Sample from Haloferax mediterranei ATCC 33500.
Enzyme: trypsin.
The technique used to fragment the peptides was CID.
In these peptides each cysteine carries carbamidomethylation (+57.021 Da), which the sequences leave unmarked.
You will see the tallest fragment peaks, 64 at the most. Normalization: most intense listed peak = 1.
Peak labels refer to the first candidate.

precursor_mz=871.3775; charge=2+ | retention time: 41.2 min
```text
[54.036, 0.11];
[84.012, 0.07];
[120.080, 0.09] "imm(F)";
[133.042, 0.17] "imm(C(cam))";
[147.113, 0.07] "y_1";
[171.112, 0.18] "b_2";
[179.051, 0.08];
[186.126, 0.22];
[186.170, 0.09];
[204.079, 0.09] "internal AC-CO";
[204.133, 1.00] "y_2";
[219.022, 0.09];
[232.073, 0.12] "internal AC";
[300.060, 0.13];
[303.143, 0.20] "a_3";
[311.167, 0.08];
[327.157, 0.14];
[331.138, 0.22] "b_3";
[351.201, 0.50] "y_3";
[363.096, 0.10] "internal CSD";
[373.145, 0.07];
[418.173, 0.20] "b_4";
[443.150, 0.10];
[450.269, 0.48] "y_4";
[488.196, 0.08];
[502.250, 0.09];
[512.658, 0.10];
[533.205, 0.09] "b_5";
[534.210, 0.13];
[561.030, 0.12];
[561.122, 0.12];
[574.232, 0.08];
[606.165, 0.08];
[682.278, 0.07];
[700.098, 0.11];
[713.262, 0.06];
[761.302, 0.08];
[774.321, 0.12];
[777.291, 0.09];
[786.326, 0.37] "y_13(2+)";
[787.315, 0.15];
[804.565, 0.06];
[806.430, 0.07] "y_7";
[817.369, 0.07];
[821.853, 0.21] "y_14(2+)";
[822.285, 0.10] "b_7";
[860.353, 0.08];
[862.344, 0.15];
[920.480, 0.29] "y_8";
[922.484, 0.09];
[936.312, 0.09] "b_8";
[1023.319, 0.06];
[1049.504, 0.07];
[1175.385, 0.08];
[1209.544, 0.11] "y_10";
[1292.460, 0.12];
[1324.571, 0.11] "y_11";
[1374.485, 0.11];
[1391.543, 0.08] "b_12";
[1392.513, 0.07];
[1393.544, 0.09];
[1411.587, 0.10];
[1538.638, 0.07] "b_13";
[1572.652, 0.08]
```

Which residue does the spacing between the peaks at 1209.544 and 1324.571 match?
The match is aspartate (D): gap 115.027, residue mass 115.027.

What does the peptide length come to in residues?
15 residues in total.

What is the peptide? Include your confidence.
{"VACSDCENEQVVFGK": "99%"}

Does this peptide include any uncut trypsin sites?
Count: 0.

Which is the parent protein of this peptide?
Small ribosomal subunit protein eS27 (rps27E, I3R2C3), residues 8 to 22.

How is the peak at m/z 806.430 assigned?
What appears at m/z 806.430 is y_7, namely the last 7 residues (EQVVFGK), charge 1+.